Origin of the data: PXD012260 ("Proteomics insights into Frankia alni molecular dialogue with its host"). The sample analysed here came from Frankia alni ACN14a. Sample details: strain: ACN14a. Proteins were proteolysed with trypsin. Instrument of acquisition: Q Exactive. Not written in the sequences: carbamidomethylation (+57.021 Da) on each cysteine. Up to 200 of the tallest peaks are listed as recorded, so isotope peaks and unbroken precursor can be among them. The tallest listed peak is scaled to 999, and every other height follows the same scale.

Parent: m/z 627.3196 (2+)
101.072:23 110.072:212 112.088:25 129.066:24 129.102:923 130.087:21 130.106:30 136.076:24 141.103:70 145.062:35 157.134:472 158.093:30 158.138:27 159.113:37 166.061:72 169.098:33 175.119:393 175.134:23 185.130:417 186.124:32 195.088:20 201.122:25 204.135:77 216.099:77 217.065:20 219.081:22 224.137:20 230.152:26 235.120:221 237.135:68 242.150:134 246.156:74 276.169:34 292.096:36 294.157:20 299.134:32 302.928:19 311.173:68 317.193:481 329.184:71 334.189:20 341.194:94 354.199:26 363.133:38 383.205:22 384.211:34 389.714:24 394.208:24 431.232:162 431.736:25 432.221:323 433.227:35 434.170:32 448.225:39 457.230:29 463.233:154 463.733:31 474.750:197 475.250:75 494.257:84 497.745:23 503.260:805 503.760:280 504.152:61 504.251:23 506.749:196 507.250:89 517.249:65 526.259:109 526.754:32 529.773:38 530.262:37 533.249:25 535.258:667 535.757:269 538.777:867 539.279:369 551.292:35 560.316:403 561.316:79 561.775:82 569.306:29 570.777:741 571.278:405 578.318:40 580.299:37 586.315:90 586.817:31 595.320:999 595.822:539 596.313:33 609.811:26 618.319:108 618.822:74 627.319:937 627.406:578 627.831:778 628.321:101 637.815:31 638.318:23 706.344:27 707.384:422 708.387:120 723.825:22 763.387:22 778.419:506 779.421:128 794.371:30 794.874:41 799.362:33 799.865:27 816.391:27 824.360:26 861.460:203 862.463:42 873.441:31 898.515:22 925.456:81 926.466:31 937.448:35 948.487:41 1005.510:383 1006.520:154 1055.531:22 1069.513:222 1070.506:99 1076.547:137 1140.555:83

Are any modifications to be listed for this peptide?
Yes, it bears oxidation on M5.

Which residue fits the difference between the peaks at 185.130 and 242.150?
A residue mass of 57.021, that of glycine (G), matches the observed gap of 57.020.

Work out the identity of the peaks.
* 175.119 = y1 +R
* 246.156 = y2 +A
* 317.193 = y3 +A
* 432.221 = y4 +D
* 560.316 = y5 +K
* 707.384 = y6 +F
* 354.199 = y6++
* 778.419 = y7 +A
* 389.714 = y7++
* 925.456 = y8 +M[+15.9949]
* 463.233 = y8++
* 506.749 = y9++ +S
* 1069.513 = y10 +G
* 535.258 = y10++
* 1140.555 = y11 +A
* 570.777 = y11++
* 185.130 = b2 +IA
* 242.150 = b3 +G
* 329.184 = b4 +S
* 937.448 = b9
* 158.093 = y1-NH3
* 861.460 = y8-CH4SO
* 431.232 = y8-CH4SO++
* 948.487 = y9-CH4SO
* 474.750 = y9-CH4SO++
* 497.745 = y9-H2O++
* 1005.510 = y10-CH4SO
* 503.260 = y10-CH4SO++
* 526.259 = y10-H2O++
* 1076.547 = y11-CH4SO
* 538.777 = y11-CH4SO++
* 561.775 = y11-H2O++
* 224.137 = b3-H2O
* 311.173 = b4-H2O
* 157.134 = a2
* 595.320 = parent-CH4SO++
* 618.319 = parent-H2O++
* 627.319 = parent++
* 101.072 = AG-CO internal
* 129.066 = AG internal
* 145.062 = GS internal
* 216.099 = AGS internal
* 219.081 = M[+15.9949]A internal
* 276.169 = FK internal
* 292.096 = GSM[+15.9949] internal
* 363.133 = AGSM[+15.9949] internal
* 112.088 = imm(R-NH3)
* 158.138 = a2 M+1
* 431.736 = y8-CH4SO++ M+1
* 433.227 = y4 M+1
* 463.733 = y8++ M+1
* 475.250 = y9-CH4SO++ M+1
* 503.760 = y10-CH4SO++ M+1
* 507.250 = y9++ M+1
* 535.757 = y10++ M+1
* 539.279 = y11-CH4SO++ M+1
* 561.316 = y5 M+1
* 571.278 = y11++ M+1
* 595.822 = parent-CH4SO++ M+1
* 618.822 = parent-H2O++ M+1
* 708.387 = y6 M+1
* 779.421 = y7 M+1
* 862.463 = y8-CH4SO M+1
* 926.466 = y8 M+1
* 1006.520 = y10-CH4SO M+1

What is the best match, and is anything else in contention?
IAGSM[+15.9949]AFKDAAR
P(correct): 99%